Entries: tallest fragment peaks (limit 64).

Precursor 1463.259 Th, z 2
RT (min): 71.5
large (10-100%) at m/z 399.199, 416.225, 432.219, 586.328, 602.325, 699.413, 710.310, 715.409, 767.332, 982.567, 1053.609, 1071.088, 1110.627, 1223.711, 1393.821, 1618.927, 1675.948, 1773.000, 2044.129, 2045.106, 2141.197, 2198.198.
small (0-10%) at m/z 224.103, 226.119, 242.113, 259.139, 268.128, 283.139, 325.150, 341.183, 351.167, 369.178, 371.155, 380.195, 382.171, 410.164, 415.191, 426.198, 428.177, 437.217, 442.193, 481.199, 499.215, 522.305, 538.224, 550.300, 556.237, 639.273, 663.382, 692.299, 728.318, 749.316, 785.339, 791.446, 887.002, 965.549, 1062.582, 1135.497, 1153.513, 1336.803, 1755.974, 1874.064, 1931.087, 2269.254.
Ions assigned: 416.225 [y4], 586.328 [y6 +GL], 699.413 [y7 +L], 982.567 [y10 +P[+15.9949]GI], 1053.609 [y11 +A], 1110.627 [y12 +G], 1223.711 [y13 +L], 1336.803 [y14 +L], 1393.821 [y15 +G], 1618.927 [y17 +PQ], 1675.948 [y18 +G], 1773.000 [y19 +P], 887.002 [y19++], 1874.064 [y20 +T], 1931.087 [y21 +G], 2044.129 [y22 +P[+15.9949]], 2141.197 [y23 +P], 1071.088 [y23++], 2198.198 [y24 +G], 2269.254 [y25 +A], 242.113 [b3 +GPS], 428.177 [b5 +GE], 499.215 [b6 +A], 556.237 [b7 +G], 728.318 [b9 +TA], 785.339 [b10 +G], 1153.513 [b14], 399.199 [y4-NH3], 965.549 [y10-NH3], 1755.974 [y19-NH3], 1062.582 [y23-NH3++], 224.103 [b3-H2O], 410.164 [b5-H2O], 481.199 [b6-H2O], 538.224 [b7-H2O], 639.273 [b8-H2O], 710.310 [b9-H2O], 767.332 [b10-H2O], 1135.497 [b14-H2O], 226.119 [internal PQ], 268.128 [internal GPP[+15.9949]], 283.139 [internal GPQ], 325.150 [internal GPP[+15.9949]G], 369.178 [internal PP[+15.9949]GT], 371.155 [internal PSGE], 380.195 [internal PGPQ], 426.198 [internal P[+15.9949]GTPG], 437.217 [internal PGPQG], 442.193 [internal PSGEA], 550.300 [internal PGPQGL]
Ranking:
  GPSGEAGTAGPP[+15.9949]GTPGPQGLLGAP[+15.9949]GILGLPGSR [leaning, 70%]
Neutral mass: 2924.503 Da

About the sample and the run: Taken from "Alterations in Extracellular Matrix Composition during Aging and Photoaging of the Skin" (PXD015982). The sample under study is from Homo sapiens. Experimental condition: material: skin, hip; extract: insoluble ECM fraction (CNBr digest). For digestion, trypsin was used. Recorded on LTQ Orbitrap Velos.